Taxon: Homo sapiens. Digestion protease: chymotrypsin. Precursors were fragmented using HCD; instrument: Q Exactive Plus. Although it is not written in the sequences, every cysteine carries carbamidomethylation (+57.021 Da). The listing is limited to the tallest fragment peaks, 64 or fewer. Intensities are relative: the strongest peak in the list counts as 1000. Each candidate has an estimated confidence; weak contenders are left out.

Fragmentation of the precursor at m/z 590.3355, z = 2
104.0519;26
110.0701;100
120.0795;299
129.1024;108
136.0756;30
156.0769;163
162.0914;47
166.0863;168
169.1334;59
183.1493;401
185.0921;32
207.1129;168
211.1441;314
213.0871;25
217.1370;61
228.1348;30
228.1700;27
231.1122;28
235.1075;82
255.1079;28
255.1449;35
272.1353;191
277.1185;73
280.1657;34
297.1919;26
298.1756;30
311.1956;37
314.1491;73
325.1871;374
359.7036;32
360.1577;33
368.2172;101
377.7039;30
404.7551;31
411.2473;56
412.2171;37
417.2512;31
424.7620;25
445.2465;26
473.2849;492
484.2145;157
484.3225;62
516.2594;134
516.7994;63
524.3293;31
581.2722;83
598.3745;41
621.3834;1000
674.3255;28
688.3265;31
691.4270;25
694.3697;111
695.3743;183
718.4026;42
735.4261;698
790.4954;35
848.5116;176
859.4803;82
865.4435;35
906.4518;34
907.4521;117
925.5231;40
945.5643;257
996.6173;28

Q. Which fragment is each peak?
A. y1 +H = 156.08; y2 +V = 255.14; y3 +R = 411.25; y4 +I = 524.33; y5 +P = 621.38; y5 2+ = 311.20; y6 +N = 735.43; y6 2+ = 368.22; y7 +L = 848.51; y7 2+ = 424.76; y8 +P = 945.56; y8 2+ = 473.28; y9 2+ +S = 516.80; b2 +FS = 235.11; b4 +PL = 445.25; b8 = 925.52; y6-NH3 = 718.40; y6-NH3 2+ = 359.70; b3-H2O = 314.15; a2 = 207.11; a4 = 417.25; internal PL-CO = 183.15; internal SP = 185.09; internal PL = 211.14; internal LN = 228.13; internal SPL-H2O = 280.17; internal SPL = 298.18; internal PLN = 325.19; internal SPLN = 412.22; internal PLNPIR = 691.43; immonium H = 110.07; immonium F = 120.08

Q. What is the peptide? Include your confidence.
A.
#1 FSPLNPIRVH, probability 0.99

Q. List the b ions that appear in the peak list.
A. b2, b4 and b8.

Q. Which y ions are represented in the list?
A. y1, y2, y3, y4, y5, y6, y7, y8 and y9.